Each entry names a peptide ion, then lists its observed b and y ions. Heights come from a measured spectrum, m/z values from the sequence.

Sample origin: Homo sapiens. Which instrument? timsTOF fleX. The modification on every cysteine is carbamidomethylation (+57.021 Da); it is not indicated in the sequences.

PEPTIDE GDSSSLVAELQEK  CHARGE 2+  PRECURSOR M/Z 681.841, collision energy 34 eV
434.15 48 [b5]
717.34 100 [b8]
929.53 59 [y8]
959.47 14 [b10]
1016.56 55 [y9]
1087.53 70 [b11]

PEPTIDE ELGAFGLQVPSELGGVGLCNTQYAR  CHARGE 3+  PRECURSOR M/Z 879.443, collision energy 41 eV
769.38 41 [y14++]
816.43 49 [b8]
861.42 100 [y16++]
910.95 49 [y17++]
912.40 67 [y7]
915.49 11 [b9]
1012.55 12 [b10]
1025.48 37 [y8]
1082.50 66 [y9]
1398.73 46 [b14]

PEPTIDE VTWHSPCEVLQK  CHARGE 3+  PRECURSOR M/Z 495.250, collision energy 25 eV
868.38 23 [b7]
873.45 21 [y7]
960.48 62 [y8]
997.42 96 [b8]
1097.54 100 [y9]

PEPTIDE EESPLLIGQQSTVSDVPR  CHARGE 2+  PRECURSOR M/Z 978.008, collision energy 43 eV
669.35 64 [b6]
860.45 67 [y8]
967.51 100 [b9]
988.51 45 [y9]
1095.57 44 [b10]
1116.56 58 [y10]
1173.59 95 [y11]